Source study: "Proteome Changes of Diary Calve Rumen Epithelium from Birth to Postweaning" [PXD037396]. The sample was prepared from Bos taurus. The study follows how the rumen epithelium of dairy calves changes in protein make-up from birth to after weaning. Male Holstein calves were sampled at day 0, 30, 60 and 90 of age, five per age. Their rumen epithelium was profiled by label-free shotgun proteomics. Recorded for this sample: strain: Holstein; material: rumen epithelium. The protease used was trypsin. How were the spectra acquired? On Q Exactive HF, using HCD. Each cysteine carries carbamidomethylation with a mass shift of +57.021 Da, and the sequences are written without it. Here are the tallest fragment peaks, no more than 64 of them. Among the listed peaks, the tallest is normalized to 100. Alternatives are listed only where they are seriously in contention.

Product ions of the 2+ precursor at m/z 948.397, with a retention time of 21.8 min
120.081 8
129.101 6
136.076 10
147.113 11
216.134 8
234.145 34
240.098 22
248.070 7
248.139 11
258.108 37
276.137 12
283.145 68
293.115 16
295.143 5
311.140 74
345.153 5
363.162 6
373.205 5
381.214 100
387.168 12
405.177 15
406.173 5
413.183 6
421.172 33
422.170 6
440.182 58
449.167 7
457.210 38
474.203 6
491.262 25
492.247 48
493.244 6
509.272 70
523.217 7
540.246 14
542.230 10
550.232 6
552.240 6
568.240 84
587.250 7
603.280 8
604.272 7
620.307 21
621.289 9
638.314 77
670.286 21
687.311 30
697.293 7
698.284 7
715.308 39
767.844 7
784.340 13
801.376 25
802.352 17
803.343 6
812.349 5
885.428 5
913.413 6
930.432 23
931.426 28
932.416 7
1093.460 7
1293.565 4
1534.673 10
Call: unknown